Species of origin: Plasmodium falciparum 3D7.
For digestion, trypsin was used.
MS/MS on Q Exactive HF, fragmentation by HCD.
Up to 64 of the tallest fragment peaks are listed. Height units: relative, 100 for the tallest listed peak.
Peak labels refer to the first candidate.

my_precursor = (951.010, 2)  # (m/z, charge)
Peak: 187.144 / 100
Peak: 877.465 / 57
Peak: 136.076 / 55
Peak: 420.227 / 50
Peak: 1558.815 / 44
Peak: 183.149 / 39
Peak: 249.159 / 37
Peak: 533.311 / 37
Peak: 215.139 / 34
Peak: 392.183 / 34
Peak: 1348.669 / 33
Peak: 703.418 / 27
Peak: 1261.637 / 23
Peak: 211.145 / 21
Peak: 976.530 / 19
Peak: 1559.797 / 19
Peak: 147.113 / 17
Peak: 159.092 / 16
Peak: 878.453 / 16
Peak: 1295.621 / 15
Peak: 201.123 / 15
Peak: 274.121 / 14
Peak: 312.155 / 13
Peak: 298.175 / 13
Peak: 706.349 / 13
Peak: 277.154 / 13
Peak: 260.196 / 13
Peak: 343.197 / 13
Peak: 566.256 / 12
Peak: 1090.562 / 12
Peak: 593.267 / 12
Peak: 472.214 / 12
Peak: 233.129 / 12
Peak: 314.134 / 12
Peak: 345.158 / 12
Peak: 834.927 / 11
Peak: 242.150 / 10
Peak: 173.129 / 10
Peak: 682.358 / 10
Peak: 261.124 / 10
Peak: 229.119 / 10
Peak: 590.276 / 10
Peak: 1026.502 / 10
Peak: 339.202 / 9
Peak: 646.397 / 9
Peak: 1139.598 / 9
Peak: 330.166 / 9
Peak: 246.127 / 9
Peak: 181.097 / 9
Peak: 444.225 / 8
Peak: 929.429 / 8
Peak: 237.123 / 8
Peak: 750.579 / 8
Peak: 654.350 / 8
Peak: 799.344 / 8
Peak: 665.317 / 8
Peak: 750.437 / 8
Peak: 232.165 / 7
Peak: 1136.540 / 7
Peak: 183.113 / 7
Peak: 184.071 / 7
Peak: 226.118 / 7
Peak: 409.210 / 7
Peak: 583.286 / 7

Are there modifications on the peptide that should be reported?
Yes, it has propionamide on C11 and carbamidomethylation on C15.

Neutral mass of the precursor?
Subtract 1.00728 from the m/z and multiply the result by 2: 1900.005 Da.

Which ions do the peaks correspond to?
y1 147.11; y2 260.20; y3 420.23; y4 533.31; y5 646.40; y6 703.42; y7 877.47; y8 976.53; y9 1090.56; y11 1261.64; y12 1348.67; y14 1558.82; b2 215.14; b3 343.20; y15-H2O++ 834.93; a2 187.14; int. LS-CO 173.13; int. LS-H2O 183.11; int. PL-CO 183.15; int. LS 201.12; int. PL 211.15; int. QP 226.12; int. LQ 242.15; int. VC[Propionamide]-CO 246.13; int. VC[Propionamide] 274.12; int. PLS 298.18; int. LQP 339.20; int. C[Propionamide]GL 345.16; int. VC[Propionamide]GL 444.23; int. PLSGNN 583.29

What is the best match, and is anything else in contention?
TLQPLSGNNVC[Propionamide]GLLC[Carbamidomethyl]IK (high)

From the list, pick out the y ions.
y1, y2, y3, y4, y5, y6, y7, y8, y9, y11, y12 and y14.

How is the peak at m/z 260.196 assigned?
m/z 260.196 = y2; the last 2 residues (IK), charge 1+.

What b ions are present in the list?
b2 and b3.

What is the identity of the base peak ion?
The annotation at m/z 187.144 is a2, which stands for the first 2 residues (TL), charge 1+, minus CO.